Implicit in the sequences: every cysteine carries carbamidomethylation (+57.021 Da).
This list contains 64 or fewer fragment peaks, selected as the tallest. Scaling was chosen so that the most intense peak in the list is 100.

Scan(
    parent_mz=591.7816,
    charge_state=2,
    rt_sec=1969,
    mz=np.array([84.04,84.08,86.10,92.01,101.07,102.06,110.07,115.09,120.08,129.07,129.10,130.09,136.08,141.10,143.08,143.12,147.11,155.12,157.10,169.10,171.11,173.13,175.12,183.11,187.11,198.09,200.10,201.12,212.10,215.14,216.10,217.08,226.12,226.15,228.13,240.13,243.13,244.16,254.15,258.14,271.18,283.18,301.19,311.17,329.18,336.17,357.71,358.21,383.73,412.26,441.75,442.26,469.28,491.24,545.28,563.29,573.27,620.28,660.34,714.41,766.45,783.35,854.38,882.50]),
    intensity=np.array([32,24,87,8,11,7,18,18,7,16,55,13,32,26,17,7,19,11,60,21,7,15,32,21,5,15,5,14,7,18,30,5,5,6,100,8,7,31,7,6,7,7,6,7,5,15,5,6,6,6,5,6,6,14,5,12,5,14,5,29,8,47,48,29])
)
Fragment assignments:
175.12 y1 +R
491.24 y4 +QGM
620.28 y5 +E
783.35 y6 +Y
854.38 y7 +A
129.07 b2 +AG
216.10 b3 +S
329.18 b4 +L
198.09 b3-H2O
311.17 b4-H2O
101.07 a2
301.19 a4
240.13 int. GSL-H2O
258.14 int. GSL
84.04 immonium E-H2O
86.10 immonium L/I
102.06 immonium E
136.08 immonium Y
Best candidate: AGSLAYEQGMR, probability 99%
Calculated monoisotopic mass: 1181.5499 Da
Precursor mass error: -1.1 ppm
Bonds covered: 7 of 10
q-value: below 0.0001
Source protein: Small ribosomal subunit protein uS11c (rps11, G9FI80)
Protein positions: 71-81
Organism: Phaeocystis antarctica
Order not shown by the fragments: A1-G2, Q8-M10

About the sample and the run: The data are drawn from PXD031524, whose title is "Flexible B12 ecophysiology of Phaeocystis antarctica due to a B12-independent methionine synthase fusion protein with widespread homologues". The biological source of the sample is Phaeocystis antarctica. Cleavage enzyme: trypsin. Analysis was carried out on Q Exactive.